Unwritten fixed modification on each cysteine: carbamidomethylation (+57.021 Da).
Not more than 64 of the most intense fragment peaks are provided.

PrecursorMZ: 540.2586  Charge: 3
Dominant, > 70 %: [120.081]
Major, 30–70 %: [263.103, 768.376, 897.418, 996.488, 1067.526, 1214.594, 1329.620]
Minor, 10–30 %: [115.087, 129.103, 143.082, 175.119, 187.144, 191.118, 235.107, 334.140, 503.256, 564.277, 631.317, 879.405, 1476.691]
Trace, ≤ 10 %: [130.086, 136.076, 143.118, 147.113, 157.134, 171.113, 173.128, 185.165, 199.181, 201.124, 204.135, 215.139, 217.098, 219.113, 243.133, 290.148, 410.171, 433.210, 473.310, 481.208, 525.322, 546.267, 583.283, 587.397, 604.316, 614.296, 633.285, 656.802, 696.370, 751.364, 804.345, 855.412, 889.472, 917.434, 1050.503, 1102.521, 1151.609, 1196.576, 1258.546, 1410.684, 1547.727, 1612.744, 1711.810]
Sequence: AAFDFAVEHQNVDR
Confidence in the match: 99%
PTMs: none
Chemical formula: C71H103N21O23
Error: +0.2 ppm
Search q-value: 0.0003
Protein's organism: Enterobacter cloacae
Neutral mass: 1617.754 Da
Assigned peaks:
- 175.119: y1+
- 503.256: y4+
- 631.317: y5+
- 768.376: y6+
- 897.418: y7+
- 996.488: y8+
- 1067.526: y9+
- 1214.594: y10+
- 1476.691: y12+
- 1547.727: y13+
- 143.082: b2+
- 290.148: b3+
- 1329.620: b12+
- 614.296: y5-NH3+
- 879.405: y7-H2O+
- 1050.503: y9-NH3+
- 1196.576: y10-H2O+
- 656.802: b12-NH3++
- 115.087: a2+
- 143.118: AV-CO internal
- 171.113: AV internal
- 191.118: AF-CO internal
- 219.113: AF internal
- 235.107: FD-CO internal
- 263.103: FD internal
- 334.140: AFD internal
- 410.171: FDF internal
- 433.210: DFAV internal
- 481.208: AFDF internal
- 120.081: F immonium

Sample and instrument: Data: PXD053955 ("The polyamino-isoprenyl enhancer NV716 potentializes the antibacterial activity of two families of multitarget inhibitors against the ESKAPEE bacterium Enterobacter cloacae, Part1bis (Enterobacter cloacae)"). Biological source: Enterobacter cloacae. Experimental condition: strain: ATCC 23355; material: cell lysate; extract: streptavidin enrichment of click-labelled proteins. Cleaved with trypsin. Spectra were acquired on Q Exactive Plus. Fragment peaks have been charge-reduced to 1+ wherever their charge could be determined.